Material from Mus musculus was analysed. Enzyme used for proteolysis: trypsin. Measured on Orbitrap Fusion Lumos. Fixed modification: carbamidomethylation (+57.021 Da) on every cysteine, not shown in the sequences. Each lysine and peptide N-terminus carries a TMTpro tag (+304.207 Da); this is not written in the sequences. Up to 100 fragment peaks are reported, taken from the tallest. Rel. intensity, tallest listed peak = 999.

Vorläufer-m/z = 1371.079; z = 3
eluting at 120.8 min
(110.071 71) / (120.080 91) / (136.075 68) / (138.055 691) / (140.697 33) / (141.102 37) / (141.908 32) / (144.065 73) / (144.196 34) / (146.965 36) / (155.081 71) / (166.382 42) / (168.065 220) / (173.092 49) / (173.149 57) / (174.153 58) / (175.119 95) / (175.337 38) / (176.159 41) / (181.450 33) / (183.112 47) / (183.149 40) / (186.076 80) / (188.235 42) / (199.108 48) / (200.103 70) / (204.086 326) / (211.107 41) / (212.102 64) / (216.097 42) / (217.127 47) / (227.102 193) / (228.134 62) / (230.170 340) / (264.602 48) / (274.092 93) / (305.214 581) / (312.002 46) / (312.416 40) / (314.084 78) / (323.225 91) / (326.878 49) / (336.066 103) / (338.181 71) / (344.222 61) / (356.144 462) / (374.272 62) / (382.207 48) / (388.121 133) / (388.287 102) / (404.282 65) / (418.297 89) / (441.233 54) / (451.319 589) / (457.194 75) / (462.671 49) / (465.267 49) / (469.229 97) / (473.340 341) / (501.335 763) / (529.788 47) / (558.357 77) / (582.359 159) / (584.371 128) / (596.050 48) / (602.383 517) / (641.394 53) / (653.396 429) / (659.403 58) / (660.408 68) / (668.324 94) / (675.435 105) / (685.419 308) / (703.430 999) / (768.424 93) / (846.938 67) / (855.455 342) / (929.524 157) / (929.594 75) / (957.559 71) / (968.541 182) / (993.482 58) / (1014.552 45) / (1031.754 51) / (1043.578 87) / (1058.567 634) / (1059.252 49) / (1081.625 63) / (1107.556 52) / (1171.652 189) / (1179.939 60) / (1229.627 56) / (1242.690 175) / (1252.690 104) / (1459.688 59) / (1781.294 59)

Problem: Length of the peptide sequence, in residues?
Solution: Residue count: 31.

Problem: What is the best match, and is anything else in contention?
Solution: PVTTPEEIAQVATISANGDKDIGNIISDAMK (98%)

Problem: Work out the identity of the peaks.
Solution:
| m/z | ion |
|---|---|
| 155.08 | internal AT-H2O |
| 173.09 | internal AT |
| 199.11 | internal TP |
| 200.10 | internal AQ |
| 227.10 | internal PE |
| 228.13 | internal QV |
| 305.21 | tag ion |
| 356.14 | internal PEE |
| 374.27 | a1 |
| 451.32 | y1 |
| 457.19 | internal TPEE |
| 469.23 | internal PEEI |
| 473.34 | a2 |
| 501.34 | b2 |
| 582.36 | y2 |
| 584.37 | b3-H2O |
| 602.38 | b3 |
| 653.40 | y3 |
| 668.32 | internal PEEIAQ |
| 675.44 | a4 |
| 685.42 | b4-H2O |
| 703.43 | b4 |
| 768.42 | y4 |
| 855.46 | y5 |
| 929.52 | b6 |
| 968.54 | y6 |
| 1058.57 | b7 |
| 1081.63 | y7 |
| 1171.65 | b8 |
| 1242.69 | b9 |
| 1252.69 | y9 |

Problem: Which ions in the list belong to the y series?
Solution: y1, y2, y3, y4, y5, y6, y7 and y9.

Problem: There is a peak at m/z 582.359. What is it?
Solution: The ion at m/z 582.359 is y2, corresponding to the last 2 residues (MK), charge 1+.